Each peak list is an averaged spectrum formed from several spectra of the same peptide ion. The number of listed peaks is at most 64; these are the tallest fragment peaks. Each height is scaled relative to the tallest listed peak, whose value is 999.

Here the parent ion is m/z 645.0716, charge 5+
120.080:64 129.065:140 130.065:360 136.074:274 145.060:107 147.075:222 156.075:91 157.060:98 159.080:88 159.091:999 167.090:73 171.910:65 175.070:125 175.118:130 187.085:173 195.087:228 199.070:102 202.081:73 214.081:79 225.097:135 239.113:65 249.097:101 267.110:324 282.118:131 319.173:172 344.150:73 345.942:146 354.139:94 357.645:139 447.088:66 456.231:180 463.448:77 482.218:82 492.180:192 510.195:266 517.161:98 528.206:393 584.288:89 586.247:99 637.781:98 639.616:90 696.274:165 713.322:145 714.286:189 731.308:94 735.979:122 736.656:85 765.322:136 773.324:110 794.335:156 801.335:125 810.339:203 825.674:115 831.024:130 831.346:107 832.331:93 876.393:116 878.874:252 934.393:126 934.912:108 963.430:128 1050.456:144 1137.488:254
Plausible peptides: {"HESSSWQSSGYTQHGSGSGHSSSYEQHGSR": "99%"}
Theoretical neutral mass: 3220.3215 Da | Cleavages seen: 17 of 29 | Protein: Hornerin (HRNR, Q86YZ3) | Protein's organism: Homo sapiens
Labelled peaks: immonium Y 136.074, int(SG) 145.060, int(SS-28) 147.075, int(SS-18) 157.060, immonium W 159.091, int(HG-28) 167.090, int(SS) 175.070, y1 175.118, int(HG) 195.087, int(GSG) 202.081, int(HS) 225.097, a2 239.113, b2-18 249.097, b2 267.110, int(HGS) 282.118, y3 319.173, b3 354.139, b6^2 357.645, y4 456.231, y8^2 482.218, b5-18 510.195, b5 528.206, y5 584.288, y17^3 586.247, y11^2 637.781, b6-18 696.274, y6 713.322, b6 714.286, y21^3 735.979, y15-17^2 773.324, y16-18^2 801.335, y16^2 810.339, y7 876.393, y17^2 878.874, y18-17^2 934.393, y8 963.430, y9 1050.456, y10 1137.488

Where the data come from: The sample analysed here came from Homo sapiens. Fragmentation was carried out by HCD.